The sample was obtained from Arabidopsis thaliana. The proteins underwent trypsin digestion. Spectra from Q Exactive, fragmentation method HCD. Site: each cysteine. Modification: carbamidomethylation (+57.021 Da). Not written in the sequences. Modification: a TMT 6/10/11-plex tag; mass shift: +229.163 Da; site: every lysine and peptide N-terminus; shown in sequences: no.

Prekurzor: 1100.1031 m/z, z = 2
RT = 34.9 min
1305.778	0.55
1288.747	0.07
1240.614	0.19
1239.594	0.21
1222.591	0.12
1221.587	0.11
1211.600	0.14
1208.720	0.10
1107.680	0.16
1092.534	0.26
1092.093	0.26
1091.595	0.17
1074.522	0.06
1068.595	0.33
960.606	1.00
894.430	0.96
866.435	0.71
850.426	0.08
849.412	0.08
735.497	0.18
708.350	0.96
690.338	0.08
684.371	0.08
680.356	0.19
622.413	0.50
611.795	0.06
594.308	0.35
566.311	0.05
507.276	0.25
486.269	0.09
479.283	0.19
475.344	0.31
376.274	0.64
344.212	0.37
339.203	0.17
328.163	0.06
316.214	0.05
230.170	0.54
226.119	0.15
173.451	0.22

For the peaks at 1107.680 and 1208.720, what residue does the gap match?
The gap equals 101.040 and corresponds to threonine (T), which has a residue mass of 101.048.

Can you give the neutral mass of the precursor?
Take the m/z, subtract 1.00728, multiply what remains by 2, and you get 2198.192 Da.

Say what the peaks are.
376.274 [y1 +K], 475.344 [y2 +V], 622.413 [y3 +F], 735.497 [y4 +I], 960.606 [y6 +PQ], 1107.680 [y7 +F], 1208.720 [y8 +T], 1305.778 [y9 +P], 344.212 [b1 +N], 507.276 [b2 +Y], 594.308 [b3 +S], 708.350 [b4 +N], 894.430 [b5 +W], 1092.534 [b7 +PT], 1239.594 [b8 +F], 1288.747 [y9-17], 690.338 [b4-18], 1074.522 [b7-18], 1221.587 [b8-18], 316.214 [a1], 479.283 [a2], 566.311 [a3], 680.356 [a4], 866.435 [a5], 1211.600 [a8], 1091.595 [prec-17^2], 226.119 [int. PQ], 339.203 [int. PQI], 486.269 [int. FPQI], 684.371 [int. PTFPQI], 230.170 [whole tag], 1092.093 [prec-17^2+i], 1222.591 [b8-18+i]

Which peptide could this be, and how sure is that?
NYSNWPTFPQIFVK - 0.99